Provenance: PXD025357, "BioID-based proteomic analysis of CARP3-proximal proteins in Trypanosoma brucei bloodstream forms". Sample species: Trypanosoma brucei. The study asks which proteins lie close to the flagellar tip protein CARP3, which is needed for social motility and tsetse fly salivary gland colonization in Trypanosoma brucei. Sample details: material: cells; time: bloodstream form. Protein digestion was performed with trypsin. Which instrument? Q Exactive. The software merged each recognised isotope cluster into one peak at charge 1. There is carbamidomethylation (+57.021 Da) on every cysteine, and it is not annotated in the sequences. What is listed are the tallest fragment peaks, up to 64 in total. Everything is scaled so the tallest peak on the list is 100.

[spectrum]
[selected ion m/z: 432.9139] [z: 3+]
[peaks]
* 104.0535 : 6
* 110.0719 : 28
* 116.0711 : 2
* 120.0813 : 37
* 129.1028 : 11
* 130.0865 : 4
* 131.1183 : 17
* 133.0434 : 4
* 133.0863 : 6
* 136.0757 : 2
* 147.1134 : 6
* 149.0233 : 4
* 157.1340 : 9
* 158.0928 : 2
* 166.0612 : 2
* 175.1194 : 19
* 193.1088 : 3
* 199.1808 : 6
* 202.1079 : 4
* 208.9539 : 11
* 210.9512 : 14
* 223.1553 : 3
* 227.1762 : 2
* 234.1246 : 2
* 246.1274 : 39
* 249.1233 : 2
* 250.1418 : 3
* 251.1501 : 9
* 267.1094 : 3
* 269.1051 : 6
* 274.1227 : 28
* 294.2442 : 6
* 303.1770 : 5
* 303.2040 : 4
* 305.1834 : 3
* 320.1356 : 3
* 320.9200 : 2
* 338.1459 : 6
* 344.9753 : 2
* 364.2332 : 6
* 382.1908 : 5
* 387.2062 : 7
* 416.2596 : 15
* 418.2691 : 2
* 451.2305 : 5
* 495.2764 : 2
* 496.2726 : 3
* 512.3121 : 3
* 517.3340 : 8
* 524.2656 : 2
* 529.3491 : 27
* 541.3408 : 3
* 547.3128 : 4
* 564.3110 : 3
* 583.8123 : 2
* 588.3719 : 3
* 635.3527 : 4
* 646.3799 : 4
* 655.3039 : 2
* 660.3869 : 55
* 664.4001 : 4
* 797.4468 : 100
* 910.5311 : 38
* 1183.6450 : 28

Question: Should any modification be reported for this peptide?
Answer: No reportable modification.

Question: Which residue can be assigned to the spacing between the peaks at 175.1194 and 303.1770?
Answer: A gap of 128.0576 fits glutamine (Q), residue mass 128.0586.

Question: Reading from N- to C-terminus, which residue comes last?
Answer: The residue is arginine (R).

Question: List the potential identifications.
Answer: LCILHMLLQR, 99%

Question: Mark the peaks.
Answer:
104.0535	imm(M)
110.0719	imm(H)
133.0434	imm(C(cam))
158.0928	y1-NH3
175.1194	y1
199.1808	int(IL-CO)
223.1553	int(LH-CO)
227.1762	int(IL)
246.1274	a2
251.1501	int(LH)
269.1051	int(HM)
274.1227	b2
303.1770	y2
364.2332	int(ILH)
382.1908	int(LHM)
387.2062	b3
416.2596	y3
495.2764	int(ILHM)
512.3121	y8^2
524.2656	int(CILH)
529.3491	y4
583.8123	y9-NH3^2
660.3869	y5
797.4468	y6
910.5311	y7
1183.6450	y9

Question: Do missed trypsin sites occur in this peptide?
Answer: None present.

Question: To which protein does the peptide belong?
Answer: Helicase, putative (Tb09.211.4430, Q38D68), residues 1205 to 1214.